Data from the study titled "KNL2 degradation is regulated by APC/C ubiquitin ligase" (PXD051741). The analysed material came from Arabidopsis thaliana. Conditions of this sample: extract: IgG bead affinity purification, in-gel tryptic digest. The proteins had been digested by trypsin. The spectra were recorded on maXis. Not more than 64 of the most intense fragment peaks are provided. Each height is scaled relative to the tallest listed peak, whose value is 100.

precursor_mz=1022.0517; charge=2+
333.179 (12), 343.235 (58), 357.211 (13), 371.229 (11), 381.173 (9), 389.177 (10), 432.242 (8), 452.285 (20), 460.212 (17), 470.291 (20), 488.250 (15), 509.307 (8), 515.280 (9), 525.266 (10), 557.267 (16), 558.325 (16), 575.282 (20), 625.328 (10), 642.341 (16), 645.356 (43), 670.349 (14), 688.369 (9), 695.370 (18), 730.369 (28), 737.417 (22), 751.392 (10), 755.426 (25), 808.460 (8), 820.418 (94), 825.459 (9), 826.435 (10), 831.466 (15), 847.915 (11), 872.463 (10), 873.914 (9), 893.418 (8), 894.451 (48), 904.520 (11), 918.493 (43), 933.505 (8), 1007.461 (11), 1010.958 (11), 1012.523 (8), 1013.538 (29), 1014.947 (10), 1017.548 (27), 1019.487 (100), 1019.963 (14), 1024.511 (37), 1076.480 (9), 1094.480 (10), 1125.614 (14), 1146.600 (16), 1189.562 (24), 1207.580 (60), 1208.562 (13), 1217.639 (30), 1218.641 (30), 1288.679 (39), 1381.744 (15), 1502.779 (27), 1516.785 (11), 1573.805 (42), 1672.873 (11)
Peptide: ISVAVGDLAAEVSSVSSQPVK - confident, 99%
Mods: none; Chemical formula: C88H151N23O32; Calculated monoisotopic mass: 2042.0895 Da; Error: -0.3 ppm; Share of listed intensity explained: 43%; Cleavages seen: 14 of 20; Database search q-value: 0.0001; Observed mass: 2042.089 Da; Order not shown by the fragments: I1-V3, S14-V15, S17-Q18, P19-K21
Assignments: 343.235 = y3; 357.211 = SVAV internal; 371.229 = b4; 452.285 = b5-H2O; 470.291 = b5; 509.307 = b6-H2O; 558.325 = y5; 642.341 = b7; 645.356 = y6; 737.417 = b8-H2O; 755.426 = b8; 808.460 = b9-H2O; 831.466 = y8; 872.463 = y18^2; 918.493 = y9; 1013.538 = parent-NH3^2; 1017.548 = y10; 1125.614 = b12; 1146.600 = y11; 1217.639 = y12; 1218.641 = y12 13C; 1288.679 = y13; 1516.785 = y15; 1573.805 = y16; 1672.873 = y17